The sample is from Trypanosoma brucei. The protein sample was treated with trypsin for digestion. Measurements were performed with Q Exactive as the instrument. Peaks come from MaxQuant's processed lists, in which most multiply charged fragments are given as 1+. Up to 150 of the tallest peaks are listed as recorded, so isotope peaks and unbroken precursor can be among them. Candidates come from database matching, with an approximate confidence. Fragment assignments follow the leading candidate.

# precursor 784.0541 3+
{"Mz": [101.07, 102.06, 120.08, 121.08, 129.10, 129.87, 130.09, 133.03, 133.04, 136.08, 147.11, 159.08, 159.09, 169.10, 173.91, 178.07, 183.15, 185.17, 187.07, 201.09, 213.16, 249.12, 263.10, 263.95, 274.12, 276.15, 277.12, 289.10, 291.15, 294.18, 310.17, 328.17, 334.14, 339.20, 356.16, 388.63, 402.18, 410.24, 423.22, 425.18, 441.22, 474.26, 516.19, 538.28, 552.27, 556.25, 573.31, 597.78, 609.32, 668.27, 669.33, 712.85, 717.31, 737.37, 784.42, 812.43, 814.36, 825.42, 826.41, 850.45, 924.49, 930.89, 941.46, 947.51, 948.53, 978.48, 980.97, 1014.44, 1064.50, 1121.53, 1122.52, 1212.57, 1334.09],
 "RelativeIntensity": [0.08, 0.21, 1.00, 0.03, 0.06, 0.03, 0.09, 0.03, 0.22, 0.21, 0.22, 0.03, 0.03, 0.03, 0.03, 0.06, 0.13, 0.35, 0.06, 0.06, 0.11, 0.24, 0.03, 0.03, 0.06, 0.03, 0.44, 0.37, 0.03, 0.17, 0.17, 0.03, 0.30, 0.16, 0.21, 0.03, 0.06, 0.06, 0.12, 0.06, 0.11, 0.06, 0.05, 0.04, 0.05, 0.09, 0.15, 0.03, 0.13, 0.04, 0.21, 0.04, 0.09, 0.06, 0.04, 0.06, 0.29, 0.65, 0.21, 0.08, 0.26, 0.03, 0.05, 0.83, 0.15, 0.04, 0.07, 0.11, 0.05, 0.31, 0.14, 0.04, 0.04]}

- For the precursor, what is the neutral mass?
  The m/z less the proton mass (1.00728), all multiplied by 3, is 2349.140 Da.

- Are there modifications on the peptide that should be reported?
  No modifications to list.

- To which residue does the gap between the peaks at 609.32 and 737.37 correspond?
  Observed difference: 128.05. Matching residue: glutamine (Q). Residue mass: 128.06.

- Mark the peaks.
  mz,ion
147.11,y1 +K
276.15,y2 +E
538.28,y4 +YV
609.32,y5 +A
737.37,y6 +Q
850.45,y7 +L
947.51,y8 +P
474.26,y8++
980.97,y17++
277.12,b2 +FE
812.43,b7
941.46,b8 +E
129.10,y1-H2O
130.09,y1-NH3
249.12,a2
784.42,a7
294.18,internal PPV
334.14,internal FDA
339.20,internal PLQ
410.24,internal PLQA
423.22,internal PPVE
552.27,internal PPVEE
101.07,imm(Q)
102.06,imm(E)
120.08,imm(F)
136.08,imm(Y)
121.08,imm(F) isotope

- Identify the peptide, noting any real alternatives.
  FELPPVEEFDAEPLQAYVEK
Estimated probability: 0.99
Next best: none found

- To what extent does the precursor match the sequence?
  We calculate m/z 784.0545, so the error is -0.5 ppm.